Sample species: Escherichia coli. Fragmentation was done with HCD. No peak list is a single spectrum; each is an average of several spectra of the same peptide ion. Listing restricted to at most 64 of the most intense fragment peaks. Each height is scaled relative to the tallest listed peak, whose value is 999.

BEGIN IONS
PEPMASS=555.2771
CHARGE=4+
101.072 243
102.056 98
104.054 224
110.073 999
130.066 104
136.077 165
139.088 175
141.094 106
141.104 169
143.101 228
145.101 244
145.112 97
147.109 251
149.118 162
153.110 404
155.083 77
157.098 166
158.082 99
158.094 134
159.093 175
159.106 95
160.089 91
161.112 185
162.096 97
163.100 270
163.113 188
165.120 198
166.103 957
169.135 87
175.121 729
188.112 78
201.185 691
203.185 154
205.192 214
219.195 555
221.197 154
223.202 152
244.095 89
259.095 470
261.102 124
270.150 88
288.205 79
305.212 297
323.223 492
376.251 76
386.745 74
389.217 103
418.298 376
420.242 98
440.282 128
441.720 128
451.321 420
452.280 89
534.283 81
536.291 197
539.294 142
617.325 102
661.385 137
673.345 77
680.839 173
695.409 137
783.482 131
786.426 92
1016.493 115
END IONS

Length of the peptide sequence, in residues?
16 residues.

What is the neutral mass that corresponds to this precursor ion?
Neutral mass = 4 × (m/z − 1.00728) = 2217.079 Da.

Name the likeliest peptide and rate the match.
[iTRAQ8plex]-IQDATMTHDDLHFVDR (0.99)

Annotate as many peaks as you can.
175.121 → y(1)
389.217 → y(3)
536.291 → y(4)
673.345 → y(5)
786.426 → y(6)
1016.493 → y(8)
418.298 → b(1)
661.385 → b(3)
158.094 → y(1)-NH3
101.072 → Imm-Q
104.054 → Imm-M
110.073 → Imm-H
305.212 → tag ion

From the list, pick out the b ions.
b1 and b3.